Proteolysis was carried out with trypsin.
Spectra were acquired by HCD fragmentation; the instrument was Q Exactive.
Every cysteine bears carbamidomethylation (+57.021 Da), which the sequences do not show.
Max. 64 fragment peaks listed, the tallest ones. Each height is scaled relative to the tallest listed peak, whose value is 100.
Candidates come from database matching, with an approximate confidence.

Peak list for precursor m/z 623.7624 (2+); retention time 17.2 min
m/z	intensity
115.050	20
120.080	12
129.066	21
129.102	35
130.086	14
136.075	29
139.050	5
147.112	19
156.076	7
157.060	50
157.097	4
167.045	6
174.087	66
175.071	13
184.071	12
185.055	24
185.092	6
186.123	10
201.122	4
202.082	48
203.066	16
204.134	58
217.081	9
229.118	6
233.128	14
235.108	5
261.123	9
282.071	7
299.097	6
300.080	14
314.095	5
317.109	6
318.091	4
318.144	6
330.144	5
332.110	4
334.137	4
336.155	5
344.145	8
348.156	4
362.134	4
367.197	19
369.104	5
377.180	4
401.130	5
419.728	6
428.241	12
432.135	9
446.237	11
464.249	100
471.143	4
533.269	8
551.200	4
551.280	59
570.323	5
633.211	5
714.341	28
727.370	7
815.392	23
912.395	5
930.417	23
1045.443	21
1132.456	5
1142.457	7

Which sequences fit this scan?
NSDDTYSPYGK (prob. 99%)

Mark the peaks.
147.112 = y1, 204.134 = y2, 367.197 = y3, 464.249 = y4, 551.280 = y5, 714.341 = y6, 815.392 = y7, 930.417 = y8, 1045.443 = y9, 202.082 = b2, 317.109 = b3, 432.135 = b4, 129.102 = y1-H2O, 130.086 = y1-NH3, 186.123 = y2-H2O, 446.237 = y4-H2O, 533.269 = y5-H2O, 184.071 = b2-H2O, 185.055 = b2-NH3, 299.097 = b3-H2O, 300.080 = b3-NH3, 174.087 = a2, 157.097 = int(SP-CO), 175.071 = int(SD-CO), 185.092 = int(SP), 203.066 = int(SD), 217.081 = int(DT), 233.128 = int(PY-CO), 261.123 = int(PY), 314.095 = int(DDT-H2O), 318.091 = int(SDD), 318.144 = int(PYG), 330.144 = int(YSP-H2O), 332.110 = int(DDT), 348.156 = int(YSP), 136.075 = immonium Y